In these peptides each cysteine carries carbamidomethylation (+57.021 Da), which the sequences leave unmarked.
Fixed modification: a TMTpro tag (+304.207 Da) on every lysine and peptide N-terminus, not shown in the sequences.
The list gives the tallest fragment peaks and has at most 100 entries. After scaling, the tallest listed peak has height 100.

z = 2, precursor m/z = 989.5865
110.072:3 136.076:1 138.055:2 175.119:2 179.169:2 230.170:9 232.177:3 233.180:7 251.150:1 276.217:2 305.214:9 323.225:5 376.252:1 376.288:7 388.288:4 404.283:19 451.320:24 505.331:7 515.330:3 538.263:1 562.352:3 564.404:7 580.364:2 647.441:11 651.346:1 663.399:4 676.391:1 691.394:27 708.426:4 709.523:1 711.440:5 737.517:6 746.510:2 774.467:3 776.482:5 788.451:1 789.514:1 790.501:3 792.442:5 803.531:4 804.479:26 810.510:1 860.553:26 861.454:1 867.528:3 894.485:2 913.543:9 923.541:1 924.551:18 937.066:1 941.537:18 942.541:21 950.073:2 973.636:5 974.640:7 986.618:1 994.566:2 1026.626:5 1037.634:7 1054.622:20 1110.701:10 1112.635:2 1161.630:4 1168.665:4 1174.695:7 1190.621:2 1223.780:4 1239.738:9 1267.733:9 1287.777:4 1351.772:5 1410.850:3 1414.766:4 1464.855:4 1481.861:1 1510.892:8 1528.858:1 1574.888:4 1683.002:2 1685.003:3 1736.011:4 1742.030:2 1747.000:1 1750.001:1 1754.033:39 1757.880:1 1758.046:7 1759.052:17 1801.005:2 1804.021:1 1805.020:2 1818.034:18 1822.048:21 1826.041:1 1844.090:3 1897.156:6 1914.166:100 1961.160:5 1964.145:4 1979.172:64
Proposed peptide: VTGEIHIGGVM(+15.99)LK
Certainty: 99%
Molecular formula: C76[13C]14H154N18[15N]4O24S
Calculated monoisotopic mass: 1977.1578 Da
Precursor error: +0.3 ppm
Explained intensity: 47%
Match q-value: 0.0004
Organism: Python bivittatus
Interpreted peaks: 691.394 -> b4 | 860.553 -> y6-64 | 804.479 -> b5 | 451.320 -> y1 | 942.541 -> b6 M+1 | 1054.622 -> b7 | 404.283 -> b1 | 941.537 -> b6 | 924.551 -> y6 | 647.441 -> y3-64 | 1110.701 -> y8-64 | 305.214 -> tag ion | 913.543 -> a6 | 1239.738 -> a10 | 1267.733 -> b10 | 1510.892 -> y12-64 | 376.288 -> a1 | 1174.695 -> y8 | 1037.634 -> y7 | 564.404 -> y2 | 505.331 -> b2 | 973.636 -> y7-64 | 776.482 -> a5 | 1026.626 -> a7 | 711.440 -> y3 | 663.399 -> a4 | 1168.665 -> b9 | 1223.780 -> y9-64 | 803.531 -> y5-64 | 1414.766 -> b11 | 1574.888 -> y12 | 1287.777 -> y9 | 867.528 -> y5 | 562.352 -> b3 | 110.072 -> immonium H | 746.510 -> y4-64 | 810.510 -> y4

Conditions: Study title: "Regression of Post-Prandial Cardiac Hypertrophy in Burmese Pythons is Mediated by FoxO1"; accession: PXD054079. Origin (species): Python bivittatus. Conditions of this sample: material: heart ventricle tissue; mixed: pooled feeding timepoints (TMT multiplex). enzyme=trypsin. The peptides were measured on Q Exactive HF-X. Processing: isotope clusters collapsed and converted to charge 1; other peaks left as measured.